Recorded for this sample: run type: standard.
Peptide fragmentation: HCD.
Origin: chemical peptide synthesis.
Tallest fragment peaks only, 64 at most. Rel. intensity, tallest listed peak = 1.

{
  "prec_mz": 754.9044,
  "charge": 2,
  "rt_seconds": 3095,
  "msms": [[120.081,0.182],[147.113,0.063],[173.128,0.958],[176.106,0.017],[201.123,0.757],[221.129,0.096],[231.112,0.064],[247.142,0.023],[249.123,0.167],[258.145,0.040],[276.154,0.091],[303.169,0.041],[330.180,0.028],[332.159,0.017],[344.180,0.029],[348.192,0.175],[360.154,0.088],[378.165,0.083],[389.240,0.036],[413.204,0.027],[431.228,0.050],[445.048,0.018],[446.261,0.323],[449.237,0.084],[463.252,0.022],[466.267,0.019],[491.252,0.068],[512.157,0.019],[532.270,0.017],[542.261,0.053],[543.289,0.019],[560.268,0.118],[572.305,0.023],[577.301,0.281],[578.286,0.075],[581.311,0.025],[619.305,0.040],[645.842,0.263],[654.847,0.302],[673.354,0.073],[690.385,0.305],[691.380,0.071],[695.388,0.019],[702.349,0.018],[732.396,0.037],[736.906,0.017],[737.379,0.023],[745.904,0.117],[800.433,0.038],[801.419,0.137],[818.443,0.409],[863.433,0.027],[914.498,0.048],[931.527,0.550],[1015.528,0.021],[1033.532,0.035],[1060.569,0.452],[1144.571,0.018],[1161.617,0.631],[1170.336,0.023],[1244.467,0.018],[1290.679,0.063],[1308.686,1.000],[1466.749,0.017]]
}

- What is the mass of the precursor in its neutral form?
  A neutral mass of 1507.794 Da follows from (m/z − 1.00728) × 2.

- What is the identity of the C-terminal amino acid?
  K = lysine.

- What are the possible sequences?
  {"TVFTELQLMGLEK": "99%"}

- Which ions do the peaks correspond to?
  imm F = 120.081, y_1 = 147.113, a_2 = 173.128, b_2 = 201.123, int. FT-CO = 221.129, int. FT-H2O = 231.112, int. VF = 247.142, int. FT = 249.123, y_2-H2O = 258.145, y_2 = 276.154, b_3-H2O = 330.180, int. TEL = 344.180, b_3 = 348.192, int. FTE-H2O = 360.154, int. FTE = 378.165, y_3 = 389.240, b_4-H2O = 431.228, y_4 = 446.261, b_4 = 449.237, y_8^2 = 466.267, int. FTEL = 491.252, b_5-H2O = 560.268, y_10-H2O^2 = 572.305, y_5 = 577.301, b_5 = 578.286, y_10^2 = 581.311, y_11-H2O^2 = 645.842, y_11^2 = 654.847, b_6-H2O = 673.354, y_6 = 690.385, prec-H2O^2 = 745.904, y_7-H2O = 800.433, b_7-H2O = 801.419, y_7 = 818.443, b_8-H2O = 914.498, y_8 = 931.527, y_9 = 1060.569, y_10 = 1161.617, y_11-H2O = 1290.679, y_11 = 1308.686

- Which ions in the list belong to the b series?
  b2, b3, b4 and b5.

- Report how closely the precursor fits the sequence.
  m/z calculated: 754.9051. Resulting error: -0.9 ppm.